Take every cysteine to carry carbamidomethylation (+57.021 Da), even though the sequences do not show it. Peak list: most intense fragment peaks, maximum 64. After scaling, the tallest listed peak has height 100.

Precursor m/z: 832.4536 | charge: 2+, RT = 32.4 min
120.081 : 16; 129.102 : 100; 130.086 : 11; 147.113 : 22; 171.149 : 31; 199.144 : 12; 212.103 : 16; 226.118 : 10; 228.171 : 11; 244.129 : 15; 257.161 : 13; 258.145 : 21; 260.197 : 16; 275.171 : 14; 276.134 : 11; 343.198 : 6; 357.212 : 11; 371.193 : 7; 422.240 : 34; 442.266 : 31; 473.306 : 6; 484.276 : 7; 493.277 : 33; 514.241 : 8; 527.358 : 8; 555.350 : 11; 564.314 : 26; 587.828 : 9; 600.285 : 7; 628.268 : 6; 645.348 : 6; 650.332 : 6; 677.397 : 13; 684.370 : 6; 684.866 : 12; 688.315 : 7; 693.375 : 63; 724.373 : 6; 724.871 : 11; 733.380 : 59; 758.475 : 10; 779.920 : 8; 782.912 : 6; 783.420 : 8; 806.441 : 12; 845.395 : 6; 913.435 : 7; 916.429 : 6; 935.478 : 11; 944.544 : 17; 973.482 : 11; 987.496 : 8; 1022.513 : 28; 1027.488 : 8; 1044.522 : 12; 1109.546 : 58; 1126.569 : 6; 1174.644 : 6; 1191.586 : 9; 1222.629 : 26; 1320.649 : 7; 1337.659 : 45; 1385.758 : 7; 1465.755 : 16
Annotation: 147.11 [y1 +K], 275.17 [y2 +Q], 422.24 [y3 +F], 493.28 [y4 +A], 564.31 [y5 +A], 677.40 [y6 +L], 806.44 [y7 +E], 935.48 [y8 +E], 1022.51 [y9 +S], 1109.55 [y10 +S], 1222.63 [y11 +L], 1337.66 [y12 +D], 1465.76 [y13 +K], 733.38 [y13^2], 782.91 [y14^2 +V], 199.14 [b2 +VV], 442.27 [b4 +KD], 555.35 [b5 +L], 987.50 [b9], 129.10 [y1-18], 130.09 [y1-17], 257.16 [y2-18], 258.15 [y2-17], 724.37 [y13-18^2], 724.87 [y13-17^2], 171.15 [a2], 527.36 [a5], 228.17 [VK internal], 244.13 [KD internal], 276.13 [FQ internal], 343.20 [VKD internal], 357.21 [KDL internal], 120.08 [imm F], 783.42 [y14^2+i]
Assignment: VVKDLSSEELAAFQK, 99%
Mods: none
Explained intensity: 71%
Cleavages seen: 14 of 14
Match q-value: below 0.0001
Observed mass: 1662.893 Da
Stretches of unproven order: none

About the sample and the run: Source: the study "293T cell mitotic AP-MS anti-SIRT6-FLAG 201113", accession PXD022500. The material is from Homo sapiens. Conditions of this sample: strain: HEK293T; material: cells; treatment: paclitaxel (mitotic arrest); time: mitosis; medium: DMEM with 10% fetal bovine serum; extract: anti-FLAG immunoprecipitation, in-gel digest. Proteolysis was carried out with trypsin. Measured on Q Exactive HF (HCD).